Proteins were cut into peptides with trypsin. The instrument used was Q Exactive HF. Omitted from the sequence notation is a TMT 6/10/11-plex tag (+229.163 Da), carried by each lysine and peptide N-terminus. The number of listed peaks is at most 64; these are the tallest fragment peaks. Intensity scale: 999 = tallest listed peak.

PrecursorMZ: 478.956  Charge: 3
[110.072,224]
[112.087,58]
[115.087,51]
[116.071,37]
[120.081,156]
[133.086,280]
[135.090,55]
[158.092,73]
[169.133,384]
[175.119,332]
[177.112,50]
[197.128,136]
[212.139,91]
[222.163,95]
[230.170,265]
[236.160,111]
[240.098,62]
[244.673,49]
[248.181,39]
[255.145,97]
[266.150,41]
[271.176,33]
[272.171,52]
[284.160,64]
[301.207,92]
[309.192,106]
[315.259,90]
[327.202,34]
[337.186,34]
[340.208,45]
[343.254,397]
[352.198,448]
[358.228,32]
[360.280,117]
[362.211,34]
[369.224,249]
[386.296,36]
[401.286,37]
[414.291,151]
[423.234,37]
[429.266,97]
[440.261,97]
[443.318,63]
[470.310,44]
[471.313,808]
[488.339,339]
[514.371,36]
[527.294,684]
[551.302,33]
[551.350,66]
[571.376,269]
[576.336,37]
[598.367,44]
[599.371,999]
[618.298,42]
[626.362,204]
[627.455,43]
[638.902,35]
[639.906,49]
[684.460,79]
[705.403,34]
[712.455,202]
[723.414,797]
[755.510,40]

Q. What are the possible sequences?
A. LQQLPVSAPPR
Probability correct: 0.99
Alternatives: none found

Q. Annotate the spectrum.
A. 112.087 (R-NH3 immonium), 158.092 (y1-NH3), 169.133 (int(PV-CO)), 175.119 (y1), 197.128 (int(PV)), 230.170 (cleaved tag), 255.145 (y2-NH3), 266.150 (int(APP)), 272.171 (y2), 284.160 (int(PVS)), 315.259 (a1), 343.254 (b1), 352.198 (y3-NH3), 362.211 (y7^2), 369.224 (y3), 423.234 (y4-NH3), 440.261 (y4), 443.318 (a2), 471.313 (b2), 527.294 (y5), 571.376 (a3), 599.371 (b3), 626.362 (y6), 684.460 (a4), 705.403 (y7-H2O), 712.455 (b4), 723.414 (y7)

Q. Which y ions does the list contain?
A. y1, y2, y3, y4, y5, y6 and y7.